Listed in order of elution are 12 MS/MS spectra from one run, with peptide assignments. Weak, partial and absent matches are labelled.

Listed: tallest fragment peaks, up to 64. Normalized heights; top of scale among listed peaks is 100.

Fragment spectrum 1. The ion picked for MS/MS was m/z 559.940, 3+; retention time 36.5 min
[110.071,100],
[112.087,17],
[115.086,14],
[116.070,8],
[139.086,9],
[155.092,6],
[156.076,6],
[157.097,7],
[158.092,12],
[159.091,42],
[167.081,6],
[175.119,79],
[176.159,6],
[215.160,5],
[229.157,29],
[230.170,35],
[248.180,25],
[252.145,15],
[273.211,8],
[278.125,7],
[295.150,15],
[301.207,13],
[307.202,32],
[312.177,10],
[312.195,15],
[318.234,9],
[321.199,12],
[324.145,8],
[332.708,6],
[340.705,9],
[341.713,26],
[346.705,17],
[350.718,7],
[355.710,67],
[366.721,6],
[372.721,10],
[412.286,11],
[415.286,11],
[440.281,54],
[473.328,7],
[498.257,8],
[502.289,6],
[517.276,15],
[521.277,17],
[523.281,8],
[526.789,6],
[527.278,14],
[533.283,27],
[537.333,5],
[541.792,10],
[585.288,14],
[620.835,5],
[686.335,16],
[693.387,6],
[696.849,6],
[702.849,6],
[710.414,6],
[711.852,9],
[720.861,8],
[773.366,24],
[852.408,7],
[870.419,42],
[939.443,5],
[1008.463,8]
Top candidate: (+229.16)-ARPSS(+79.97)PSTSWHR
Reliability: very likely
Not ruled out: n/a
Source protein: MAP7 domain-containing protein 1 (MAP7D1, Q3KQU3)
Species: Homo sapiens
Identified fragments: imm(H) 110.07, y1 175.12, b5-H3PO4 2+ 355.71, b2-NH3 440.28, imm(W) 159.09, y7 870.42, whole tag 230.17, b2 2+ 229.16, y6 773.37, imm(R-NH3) 112.09, y5 686.34, b4-H2O 2+ 312.20, y2-NH3 295.15, precursor-H3PO4 3+ 527.28, y4 585.29, b1 301.21, y1-NH3 158.09, b4 2+ 321.20, y2 312.18, b9-H3PO4 2+ 541.79, a1 273.21, y3 498.26, internal-WH 324.15, y7-H2O 852.41, b5-H3PO4 710.41, b3-NH3 537.33, y8-H3PO4 939.44

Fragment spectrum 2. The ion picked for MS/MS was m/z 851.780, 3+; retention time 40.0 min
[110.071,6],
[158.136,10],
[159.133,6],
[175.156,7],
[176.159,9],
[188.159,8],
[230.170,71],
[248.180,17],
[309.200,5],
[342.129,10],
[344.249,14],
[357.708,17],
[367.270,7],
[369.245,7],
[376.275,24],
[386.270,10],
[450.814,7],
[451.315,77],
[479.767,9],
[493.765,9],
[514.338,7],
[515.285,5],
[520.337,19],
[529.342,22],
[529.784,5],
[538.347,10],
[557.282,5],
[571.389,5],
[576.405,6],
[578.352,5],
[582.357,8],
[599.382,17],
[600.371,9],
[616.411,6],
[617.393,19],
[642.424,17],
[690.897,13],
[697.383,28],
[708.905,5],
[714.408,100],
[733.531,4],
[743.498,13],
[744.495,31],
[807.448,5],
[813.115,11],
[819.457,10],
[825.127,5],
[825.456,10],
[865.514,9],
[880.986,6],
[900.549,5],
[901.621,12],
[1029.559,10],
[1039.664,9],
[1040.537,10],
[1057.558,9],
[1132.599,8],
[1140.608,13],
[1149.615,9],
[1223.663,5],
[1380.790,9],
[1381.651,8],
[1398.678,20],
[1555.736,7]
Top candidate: (+229.16)-RVNN(+0.98)GNT(+79.97)APEDSSPAK(+229.16)K(+229.16)
Reliability: likely
Not ruled out: n/a
Identified fragments: b4 714.41, y4 2+ 451.32, whole tag 230.17, b4-NH3 697.38, y1 376.28, y6-H2O 2+ 529.34, b4 2+ 357.71, b3 599.38, y4 901.62, b16-H3PO4 2+ 1040.54, y6 2+ 538.35, internal-PED 342.13, b1 386.27, b3-NH3 582.36, y2 2+ 367.27, y9 2+ 708.91, a3 571.39, y2 733.53

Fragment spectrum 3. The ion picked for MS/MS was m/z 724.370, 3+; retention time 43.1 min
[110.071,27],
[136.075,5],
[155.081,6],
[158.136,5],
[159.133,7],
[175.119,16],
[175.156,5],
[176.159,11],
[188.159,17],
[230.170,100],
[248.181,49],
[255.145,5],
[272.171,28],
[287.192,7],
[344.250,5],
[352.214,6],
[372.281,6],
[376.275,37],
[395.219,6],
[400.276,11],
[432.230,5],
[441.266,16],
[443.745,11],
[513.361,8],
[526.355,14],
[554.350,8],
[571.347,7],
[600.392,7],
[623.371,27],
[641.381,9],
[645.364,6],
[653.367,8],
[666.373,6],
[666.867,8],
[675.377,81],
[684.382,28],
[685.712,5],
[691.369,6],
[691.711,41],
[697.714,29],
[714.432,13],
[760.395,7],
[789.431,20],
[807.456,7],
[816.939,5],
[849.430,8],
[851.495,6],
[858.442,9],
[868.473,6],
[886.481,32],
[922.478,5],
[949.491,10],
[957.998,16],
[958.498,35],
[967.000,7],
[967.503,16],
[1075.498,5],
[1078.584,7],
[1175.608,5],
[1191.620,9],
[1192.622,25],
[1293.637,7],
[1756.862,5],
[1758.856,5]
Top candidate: (+229.16)-PNISPS(+79.97)HSRPPGGSDK(+229.16)
Reliability: toss-up
Not ruled out: (+229.16)-PNISPSHS(+79.97)RPPGGSDK(+229.16) - long shot; (+229.16)-PNIS(+79.97)PSHSRPPGGSDK(+229.16) - long shot
Source protein: Mediator of RNA polymerase II transcription subunit 1 (MED1, Q15648)
Species: Homo sapiens
Identified fragments, assuming the first: whole tag 230.17, precursor-H3PO4 3+ 691.71, y1 376.28, y7 886.48, imm(H) 110.07, b4-H2O 623.37, y6 789.43, b2 441.27, a3 526.36, y7 2+ 443.75, b4 641.38, b15-H3PO4 2+ 849.43, b3 554.35, b6-H3PO4 807.46, y13-H3PO4 2+ 760.40, y6 2+ 395.22, y7-H2O 868.47, y14-H3PO4 2+ 816.94

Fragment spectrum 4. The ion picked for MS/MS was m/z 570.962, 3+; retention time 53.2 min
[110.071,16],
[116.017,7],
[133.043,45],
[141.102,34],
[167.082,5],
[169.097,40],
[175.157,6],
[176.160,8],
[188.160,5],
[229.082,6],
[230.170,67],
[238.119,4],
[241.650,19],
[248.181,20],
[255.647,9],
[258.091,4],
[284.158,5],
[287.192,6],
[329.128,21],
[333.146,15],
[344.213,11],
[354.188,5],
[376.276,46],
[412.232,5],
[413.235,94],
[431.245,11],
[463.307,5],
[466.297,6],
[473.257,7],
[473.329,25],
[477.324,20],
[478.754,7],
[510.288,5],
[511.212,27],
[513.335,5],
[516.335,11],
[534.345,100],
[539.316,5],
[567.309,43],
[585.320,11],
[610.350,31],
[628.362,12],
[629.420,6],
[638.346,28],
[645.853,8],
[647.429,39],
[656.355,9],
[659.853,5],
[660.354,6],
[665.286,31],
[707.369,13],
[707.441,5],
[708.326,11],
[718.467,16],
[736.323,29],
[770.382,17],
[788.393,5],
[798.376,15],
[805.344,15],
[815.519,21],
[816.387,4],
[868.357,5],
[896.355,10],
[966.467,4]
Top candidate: (+229.16)-GGS(+79.97)PGAC(+57.02)PALGTK(+229.16)
Reliability: near certain
Not ruled out: n/a
Source protein: Reticulon-3 (RTN3, O95197)
Species: Homo sapiens
Identified fragments: y3 534.35, b3-H3PO4 413.24, whole tag 230.17, y1 376.28, imm(C(cam)) 133.04, b5-H3PO4 567.31, internal-PA 169.10, y4 647.43, internal-PA-CO 141.10, b5 665.29, b6 736.32, b6-H3PO4 638.35, b3 511.21, y6 815.52, internal-AC(+57.02)P 329.13, y2 477.32, y5 718.47, b7-H3PO4 798.38, a6 708.33, y3-H2O 516.34, b2 344.21, b7 896.36, b1 287.19, y4-H2O 629.42, b4-H3PO4 510.29, a7 868.36, internal-C(+57.02)P 258.09, b9-H3PO4 966.47

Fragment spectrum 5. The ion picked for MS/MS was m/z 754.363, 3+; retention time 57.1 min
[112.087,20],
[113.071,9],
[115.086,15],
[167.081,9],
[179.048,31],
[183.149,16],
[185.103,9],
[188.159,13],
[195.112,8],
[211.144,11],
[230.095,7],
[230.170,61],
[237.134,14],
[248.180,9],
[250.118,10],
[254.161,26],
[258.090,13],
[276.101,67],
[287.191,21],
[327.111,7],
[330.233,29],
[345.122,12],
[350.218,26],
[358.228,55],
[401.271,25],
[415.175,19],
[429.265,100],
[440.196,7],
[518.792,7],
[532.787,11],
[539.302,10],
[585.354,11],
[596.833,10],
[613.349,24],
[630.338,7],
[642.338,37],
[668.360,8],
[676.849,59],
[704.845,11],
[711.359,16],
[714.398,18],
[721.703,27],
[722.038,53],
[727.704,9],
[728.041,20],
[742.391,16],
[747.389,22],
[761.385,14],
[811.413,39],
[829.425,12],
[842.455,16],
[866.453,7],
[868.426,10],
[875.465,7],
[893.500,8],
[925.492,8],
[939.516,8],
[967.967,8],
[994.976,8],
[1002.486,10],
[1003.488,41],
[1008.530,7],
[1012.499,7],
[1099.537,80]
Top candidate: (+229.16)-GAAPSES(+79.97)PRPC(+57.02)SLPIRPC(+57.02)
Reliability: near certain
Not ruled out: n/a
Source protein: Bcl-2-like protein 12 (BCL2L12, Q9HB09)
Species: Homo sapiens
Identified fragments: b3 429.27, y9 1099.54, y2 276.10, whole tag 230.17, y11 2+ 676.85, b2 358.23, precursor-H3PO4 3+ M+1 722.04, b7-H3PO4 811.41, y5 642.34, y1 179.05, a2 330.23, precursor-H3PO4 3+ 721.70, internal-PR 254.16, a3 401.27, b5 613.35, b1 287.19, imm(R-NH3) 112.09, y3-NH3 415.18, a6 714.40, b6 742.39, internal-LP-CO 183.15, y12-H3PO4 2+ 711.36, y7 842.46, b13-H3PO4 2+ 761.39, y2-H2O 258.09, internal-PC(+57.02)S 345.12, a5 585.35, b9-H3PO4 2+ 532.79, b12-H3PO4 2+ 704.85, internal-LP 211.14, y8 1002.49, internal-PC(+57.02)S-H2O 327.11, b15-H3PO4 2+ 866.45

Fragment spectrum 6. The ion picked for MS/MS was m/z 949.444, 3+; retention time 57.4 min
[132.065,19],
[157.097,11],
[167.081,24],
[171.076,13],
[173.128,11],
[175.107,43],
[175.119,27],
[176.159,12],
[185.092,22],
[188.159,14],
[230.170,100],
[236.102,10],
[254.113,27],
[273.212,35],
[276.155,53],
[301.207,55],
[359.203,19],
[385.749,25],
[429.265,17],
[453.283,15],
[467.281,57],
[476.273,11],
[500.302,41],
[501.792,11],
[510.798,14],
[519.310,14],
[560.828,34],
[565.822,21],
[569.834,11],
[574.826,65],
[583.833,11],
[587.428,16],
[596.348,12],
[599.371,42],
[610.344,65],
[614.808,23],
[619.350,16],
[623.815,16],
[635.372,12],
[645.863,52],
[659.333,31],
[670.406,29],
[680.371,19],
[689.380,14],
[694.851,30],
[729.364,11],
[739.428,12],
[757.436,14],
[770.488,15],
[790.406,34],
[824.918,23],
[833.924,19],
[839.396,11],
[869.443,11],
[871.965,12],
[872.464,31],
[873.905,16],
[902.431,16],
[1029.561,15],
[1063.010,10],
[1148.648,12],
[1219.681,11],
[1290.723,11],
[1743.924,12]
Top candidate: (+229.16)-AQAVASTSTVPSPSQTMPSC(+57.02)TS(+79.97)PSR picked at isotope +2
Reliability: long shot
Not ruled out: (+229.16)-AQAVAST(+79.97)STVPSPSQTMPSC(+57.02)TSPSR picked at isotope +2 - long shot; (+229.16)-AQAVASTS(+79.97)TVPSPSQTMPSC(+57.02)TSPSR picked at isotope +2 - long shot; (+229.16)-AQAVASTSTVPSPSQTMPS(+79.97)C(+57.02)TSPSR picked at isotope +2 - long shot
Identified fragments, assuming the first: whole tag 230.17, b1 301.21, b4 599.37, b3 500.30, a1 273.21, b5 670.41, y1 175.12, y3 359.20, b2 429.27, b6 757.44, b6-H2O 739.43

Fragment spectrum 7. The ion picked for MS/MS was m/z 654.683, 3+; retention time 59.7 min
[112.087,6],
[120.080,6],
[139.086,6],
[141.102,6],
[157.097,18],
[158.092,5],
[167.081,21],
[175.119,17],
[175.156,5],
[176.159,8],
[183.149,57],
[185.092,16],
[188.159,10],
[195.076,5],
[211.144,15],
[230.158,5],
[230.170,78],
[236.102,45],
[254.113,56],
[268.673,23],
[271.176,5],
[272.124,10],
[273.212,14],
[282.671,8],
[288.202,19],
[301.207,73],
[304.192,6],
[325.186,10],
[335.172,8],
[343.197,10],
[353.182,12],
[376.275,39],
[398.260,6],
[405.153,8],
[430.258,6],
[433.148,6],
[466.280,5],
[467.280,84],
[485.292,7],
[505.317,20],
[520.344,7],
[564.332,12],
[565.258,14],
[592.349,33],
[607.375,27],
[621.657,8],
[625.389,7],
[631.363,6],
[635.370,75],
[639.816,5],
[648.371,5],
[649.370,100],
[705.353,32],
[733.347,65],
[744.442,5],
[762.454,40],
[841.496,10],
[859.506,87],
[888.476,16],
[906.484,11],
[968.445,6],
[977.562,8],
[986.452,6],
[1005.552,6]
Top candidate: (+229.16)-APS(+79.97)PAPSSVPLGSEK(+229.16)
Reliability: near certain
Not ruled out: n/a
Source protein: Ankyrin repeat domain-containing protein 17 (ANKRD17, O75179)
Species: Homo sapiens
Identified fragments: y4 649.37, y6 859.51, b3-H3PO4 467.28, whole tag 230.17, b5-H3PO4 635.37, b1 301.21, b5 733.35, internal-PL-CO 183.15, internal-PSS-H2O 254.11, y5 762.45, y1 376.28, y3 592.35, a5 705.35, internal-PS-H2O 167.08, y2 505.32, internal-PS-CO 157.10, internal-PS 185.09, internal-PL 211.14, a1 273.21, b3 565.26, internal-PAPS 353.18, b4-H3PO4 564.33, b8-H3PO4 906.48, internal-PSS 272.12, y6-H2O 841.50, y4 2+ 325.19, internal-PS(+79.97)PA 433.15, b8-H2O 986.45, b9-H3PO4 1005.55, b2 398.26, y4-H2O 631.36, y6 2+ 430.26, y5-H2O 744.44

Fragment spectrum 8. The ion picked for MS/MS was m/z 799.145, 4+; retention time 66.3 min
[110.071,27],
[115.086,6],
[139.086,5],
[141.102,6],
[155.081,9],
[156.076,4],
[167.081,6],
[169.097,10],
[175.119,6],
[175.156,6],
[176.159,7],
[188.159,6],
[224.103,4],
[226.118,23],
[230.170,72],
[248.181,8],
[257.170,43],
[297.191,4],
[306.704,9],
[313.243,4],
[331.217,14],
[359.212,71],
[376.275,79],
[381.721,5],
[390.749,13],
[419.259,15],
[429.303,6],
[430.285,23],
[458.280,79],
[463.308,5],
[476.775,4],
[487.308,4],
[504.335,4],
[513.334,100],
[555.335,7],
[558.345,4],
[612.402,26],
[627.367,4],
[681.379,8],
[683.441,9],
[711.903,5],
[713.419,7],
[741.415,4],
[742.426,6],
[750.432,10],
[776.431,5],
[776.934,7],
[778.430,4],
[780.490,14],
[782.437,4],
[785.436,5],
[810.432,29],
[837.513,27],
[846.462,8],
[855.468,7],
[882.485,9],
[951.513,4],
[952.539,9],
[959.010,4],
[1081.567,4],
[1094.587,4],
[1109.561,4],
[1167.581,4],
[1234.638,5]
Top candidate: (+229.16)-EVPWS(+79.97)PS(+79.97)AEK(+229.16)ASPQEN(+0.98)GPAVHK(+229.16)
Reliability: very likely
Not ruled out: n/a
Source protein: Protein PRRC2B (PRRC2B, Q5JSZ5)
Species: Homo sapiens
Identified fragments: y2 513.33, b2 458.28, y1 376.28, whole tag 230.17, b1 359.21, y2 2+ 257.17, b5-H3PO4 810.43, y6 837.51, imm(H) 110.07, y3 612.40, a2 430.29, internal-PQ 226.12, y6 2+ 419.26, a1 331.22, y5 780.49, y5 2+ 390.75, internal-PA 169.10, y4 683.44, y3 2+ 306.70, y7 952.54, internal-GP 155.08, b3 555.34, a4 713.42, internal-K(+229.16)A 429.30, internal-PA-CO 141.10, b4 741.42, internal-AEK(+229.16) 558.35, y7 2+ 476.78, y17-H3PO4 2+ 1094.59, internal-EK(+229.16) 487.31

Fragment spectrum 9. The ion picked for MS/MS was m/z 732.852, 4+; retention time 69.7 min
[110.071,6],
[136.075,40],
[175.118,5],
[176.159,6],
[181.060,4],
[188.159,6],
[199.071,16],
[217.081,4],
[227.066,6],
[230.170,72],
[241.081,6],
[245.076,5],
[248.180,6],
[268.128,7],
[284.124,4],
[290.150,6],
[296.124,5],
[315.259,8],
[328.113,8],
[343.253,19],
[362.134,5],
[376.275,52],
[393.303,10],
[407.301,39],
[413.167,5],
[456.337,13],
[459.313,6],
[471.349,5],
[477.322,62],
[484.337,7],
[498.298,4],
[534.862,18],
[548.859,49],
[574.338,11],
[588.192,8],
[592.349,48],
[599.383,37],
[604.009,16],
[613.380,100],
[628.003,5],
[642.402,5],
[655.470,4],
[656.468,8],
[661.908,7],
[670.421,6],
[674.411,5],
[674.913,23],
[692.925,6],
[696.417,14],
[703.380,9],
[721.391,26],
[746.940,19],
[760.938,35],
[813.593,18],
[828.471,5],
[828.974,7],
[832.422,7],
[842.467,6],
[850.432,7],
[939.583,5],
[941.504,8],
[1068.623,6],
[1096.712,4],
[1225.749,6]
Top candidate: (+229.16)-LLK(+229.16)PGEEPS(+79.97)EYT(+79.97)DEEDTK(+229.16) picked at isotope +1
Reliability: likely
Not ruled out: (+229.16)-LLK(+229.16)PGEEPS(+79.97)EY(+79.97)TDEEDTK(+229.16) picked at isotope +1 - long shot
Source protein: Membrane-associated progesterone receptor component 2 (PGRMC2, O15173)
Species: Homo sapiens
Identified fragments, assuming the first: b7 2+ 613.38, whole tag 230.17, y2 477.32, y1 376.28, b6 2+ 548.86, y3 592.35, imm(Y) 136.08, b3 2+ 407.30, b10-H3PO4 2+ 760.94, y4 721.39, b1 343.25, b3 813.59, internal-DT-H2O 199.07, b9-H3PO4 2+ 696.42, b2 456.34, y3-H2O 574.34, y4-H2O 703.38, a1 315.26, b8 2+ 661.91, b5 2+ 484.34, y5 850.43, y5-H2O 832.42, internal-DE-H2O 227.07, b7 1225.75, b11-H3PO4 2+ 842.47, y2-H2O 459.31, internal-PGEE 413.17, internal-LK(+229.16) 471.35, internal-DE 245.08, internal-DT 217.08, b6 1096.71, internal-PGE 284.12

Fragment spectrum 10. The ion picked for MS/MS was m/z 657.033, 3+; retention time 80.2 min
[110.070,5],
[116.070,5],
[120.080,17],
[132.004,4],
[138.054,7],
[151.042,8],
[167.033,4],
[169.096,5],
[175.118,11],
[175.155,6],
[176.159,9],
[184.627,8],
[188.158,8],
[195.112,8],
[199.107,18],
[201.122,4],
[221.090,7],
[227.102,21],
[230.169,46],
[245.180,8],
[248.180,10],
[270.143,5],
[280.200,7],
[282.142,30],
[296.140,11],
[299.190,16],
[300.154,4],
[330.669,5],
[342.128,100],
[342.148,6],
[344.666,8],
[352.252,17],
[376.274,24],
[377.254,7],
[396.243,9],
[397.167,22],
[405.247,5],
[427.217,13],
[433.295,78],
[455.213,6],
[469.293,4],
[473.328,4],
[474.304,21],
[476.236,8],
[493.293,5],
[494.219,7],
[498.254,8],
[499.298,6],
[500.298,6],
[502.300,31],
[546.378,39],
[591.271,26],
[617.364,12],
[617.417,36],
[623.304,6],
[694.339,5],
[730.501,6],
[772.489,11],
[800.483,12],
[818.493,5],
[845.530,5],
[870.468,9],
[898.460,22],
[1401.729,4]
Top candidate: (+229.16)-S(+79.97)PPPPIPEDIALGK(+229.16)
Reliability: near certain
Not ruled out: n/a
Source protein: Zinc finger CCCH domain-containing protein 13 (ZC3H13, Q5T200)
Species: Homo sapiens
Identified fragments: internal-PED 342.13, y2 433.30, whole tag 230.17, y3 546.38, y4 617.42, internal-PPPPI 502.30, b3 591.27, y1 376.27, b1 397.17, b6 898.46, b6-H3PO4 800.48, a6 870.47, b2-H3PO4 396.24, b2 494.22, y5 730.50, internal-IPED 455.21, y6 845.53, b3-H3PO4 493.29, internal-PPPI 405.25, internal-DIA 300.15

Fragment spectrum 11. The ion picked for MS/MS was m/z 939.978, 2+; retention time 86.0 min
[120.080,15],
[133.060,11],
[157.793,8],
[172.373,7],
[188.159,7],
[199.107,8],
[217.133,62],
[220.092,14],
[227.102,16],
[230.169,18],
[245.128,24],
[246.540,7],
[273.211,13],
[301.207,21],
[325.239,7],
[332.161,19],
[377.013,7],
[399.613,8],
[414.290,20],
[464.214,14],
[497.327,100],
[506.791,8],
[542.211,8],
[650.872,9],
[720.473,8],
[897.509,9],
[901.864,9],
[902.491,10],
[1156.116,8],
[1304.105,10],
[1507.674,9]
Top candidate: (+229.16)-AIT(+79.97)PPLPESTVPFSN
Reliability: near certain
Not ruled out: n/a
Source protein: A-kinase anchor protein 1, mitochondrial (AKAP1, Q92667)
Species: Homo sapiens
Identified fragments: b3-H3PO4 497.33, internal-PF-CO 217.13, internal-PF 245.13, b1 301.21, b2 414.29, internal-PFS 332.16, whole tag 230.17, internal-PE 227.10, imm(F) 120.08, y2 220.09, y4 464.21, a1 273.21, y1 133.06, b6 902.49, internal-PE-CO 199.11

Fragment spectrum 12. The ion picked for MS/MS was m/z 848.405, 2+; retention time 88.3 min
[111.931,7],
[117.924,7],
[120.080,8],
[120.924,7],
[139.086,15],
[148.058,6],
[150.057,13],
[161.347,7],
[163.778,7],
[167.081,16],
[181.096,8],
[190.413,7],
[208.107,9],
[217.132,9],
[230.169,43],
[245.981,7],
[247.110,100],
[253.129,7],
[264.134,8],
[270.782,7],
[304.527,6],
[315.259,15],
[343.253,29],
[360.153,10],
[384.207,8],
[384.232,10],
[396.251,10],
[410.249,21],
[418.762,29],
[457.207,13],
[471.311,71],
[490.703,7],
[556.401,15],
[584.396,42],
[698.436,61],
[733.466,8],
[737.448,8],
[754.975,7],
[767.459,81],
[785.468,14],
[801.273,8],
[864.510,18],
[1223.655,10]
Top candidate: (+229.16)-LQINS(+79.97)PPFDQPM
Reliability: near certain
Not ruled out: n/a
Source protein: Cyclin-dependent kinase 17 (CDK17, Q00537)
Species: Homo sapiens
Identified fragments: y2 247.11, b5-H3PO4 767.46, b2 471.31, b4 698.44, whole tag 230.17, b3 584.40, b1 343.25, b6-H3PO4 864.51, a1 315.26, a3 556.40, internal-PPFD 457.21, y1 150.06, b9-H3PO4 1223.66, internal-PFD 360.15, imm(F) 120.08

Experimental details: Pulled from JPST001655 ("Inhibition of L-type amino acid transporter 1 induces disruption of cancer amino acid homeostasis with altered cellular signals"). The sample derives from Homo sapiens. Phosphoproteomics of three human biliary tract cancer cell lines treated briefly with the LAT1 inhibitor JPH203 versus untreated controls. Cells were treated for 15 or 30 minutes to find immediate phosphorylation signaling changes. The sample: material: biliary tract cancer cells; strain: KKU-100; time: 30 min; extract: Fe(III)-IMAC phosphopeptide enrichment. For digestion, trypsin was used. Analysis was carried out on Q Exactive.